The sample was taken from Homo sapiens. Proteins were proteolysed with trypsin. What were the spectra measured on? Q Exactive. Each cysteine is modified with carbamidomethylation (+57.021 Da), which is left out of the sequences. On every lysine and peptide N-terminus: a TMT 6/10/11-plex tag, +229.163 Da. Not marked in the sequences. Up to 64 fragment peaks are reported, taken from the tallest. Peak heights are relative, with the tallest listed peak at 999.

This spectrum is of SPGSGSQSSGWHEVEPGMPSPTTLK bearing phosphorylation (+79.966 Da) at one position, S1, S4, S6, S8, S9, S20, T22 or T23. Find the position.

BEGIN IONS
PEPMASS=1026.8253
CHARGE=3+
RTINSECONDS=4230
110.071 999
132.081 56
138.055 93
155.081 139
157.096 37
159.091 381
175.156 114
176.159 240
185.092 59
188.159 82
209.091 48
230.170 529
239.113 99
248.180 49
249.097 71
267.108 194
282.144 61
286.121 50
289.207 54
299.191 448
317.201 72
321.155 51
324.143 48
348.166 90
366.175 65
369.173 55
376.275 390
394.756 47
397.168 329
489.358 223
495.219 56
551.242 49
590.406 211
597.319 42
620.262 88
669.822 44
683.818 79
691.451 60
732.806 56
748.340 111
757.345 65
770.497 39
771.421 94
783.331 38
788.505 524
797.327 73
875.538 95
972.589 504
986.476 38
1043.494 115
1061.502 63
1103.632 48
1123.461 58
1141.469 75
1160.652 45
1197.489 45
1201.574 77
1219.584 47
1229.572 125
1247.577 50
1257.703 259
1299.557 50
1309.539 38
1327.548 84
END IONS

S(+79.97)PGSGSQSSGWHEVEPGMPSPTTLK, modified at S1. Judged by b1 at 397.168 and b3 at 551.242, the fit is to S1 and not to S4. A modification at S1 accounts for b1 at 397.168 and b3 at 551.242, whereas one at S6 does not. Looking at b1 at 397.168 and b3 at 551.242, the match is with S1, not with S8.

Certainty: almost certain, 99%
Ion assignments: 376.275 is y1, 489.358 is y2, 590.406 is y3, 691.451 is y4, 788.505 is y5, 394.756 is y5^2, 875.538 is y6, 972.589 is y7, 1103.632 is y8, 1160.652 is y9, 1257.703 is y10, 397.168 is b1, 551.242 is b3, 1141.469 is b10, 1327.548 is b11, 732.806 is b12^2, 797.327 is b13^2, 770.497 is y5-H2O, 620.262 is b4-H2O, 597.319 is b5-H3PO4, 986.476 is b9-H3PO4, 1043.494 is b10-H3PO4, 1123.461 is b10-H2O, 1229.572 is b11-H3PO4, 1309.539 is b11-H2O, 683.818 is b12-H3PO4^2, 748.340 is b13-H3PO4^2, 369.173 is a1, 1299.557 is a11, 155.081 is internal-PG, 157.096 is internal-PS-CO, 185.092 is internal-PS, 239.113 is internal-HE-CO, 249.097 is internal-HE-H2O, 267.108 is internal-HE, 282.144 is internal-PSP, 286.121 is internal-PGM, 324.143 is internal-WH, 348.166 is internal-HEV-H2O, 366.175 is internal-HEV, 495.219 is internal-HEVE, 110.071 is imm H, 159.091 is imm W, 230.170 is intact tag